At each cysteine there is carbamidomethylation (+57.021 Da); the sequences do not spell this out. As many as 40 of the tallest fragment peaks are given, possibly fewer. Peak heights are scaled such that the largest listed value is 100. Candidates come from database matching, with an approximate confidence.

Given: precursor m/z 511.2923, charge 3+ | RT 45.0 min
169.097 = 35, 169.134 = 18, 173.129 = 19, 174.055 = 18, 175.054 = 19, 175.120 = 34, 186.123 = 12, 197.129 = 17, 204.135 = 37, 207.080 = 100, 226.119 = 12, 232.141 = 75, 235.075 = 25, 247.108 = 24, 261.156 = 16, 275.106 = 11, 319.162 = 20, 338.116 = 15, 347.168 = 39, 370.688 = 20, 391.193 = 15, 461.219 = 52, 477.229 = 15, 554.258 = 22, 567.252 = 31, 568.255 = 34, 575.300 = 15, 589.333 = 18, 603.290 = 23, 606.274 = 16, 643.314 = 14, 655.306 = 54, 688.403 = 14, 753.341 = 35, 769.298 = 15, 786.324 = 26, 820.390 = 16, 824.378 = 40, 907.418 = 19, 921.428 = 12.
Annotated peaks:
y2: 261.156
y6: 589.333
y7: 688.403
b5: 603.290
a5: 575.300
Candidates:
#1 RAEM(ox)VKLVSAGINK	very likely
Formula: C65H118N20O20S
Monoisotopic mass: 1530.8552 Da
Precursor error: -0.1 ppm
Share of listed intensity explained: 8%
Backbone bonds with an ion: 4 of 13
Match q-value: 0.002
Neutral mass: 1530.855 Da
Residues the ladder does not order: R1-V5, K6-L7, S9-I12, N13-K14
Further peaks fit a co-eluting peptide: VPAFESADGK (2+), giving b2 197.129, y2 204.135, y3 319.162, y5 477.229, y6 606.274, y7 753.341, y8 824.378, y9 921.428

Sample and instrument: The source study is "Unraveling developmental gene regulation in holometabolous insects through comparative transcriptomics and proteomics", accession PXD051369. The sample was sourced from Bombyx mori. Recorded for this sample: material: whole animal; time: egg, freshly laid (white); stage: egg. Cleavage enzyme: trypsin. Instrument and fragmentation method: Orbitrap Exploris 480, HCD.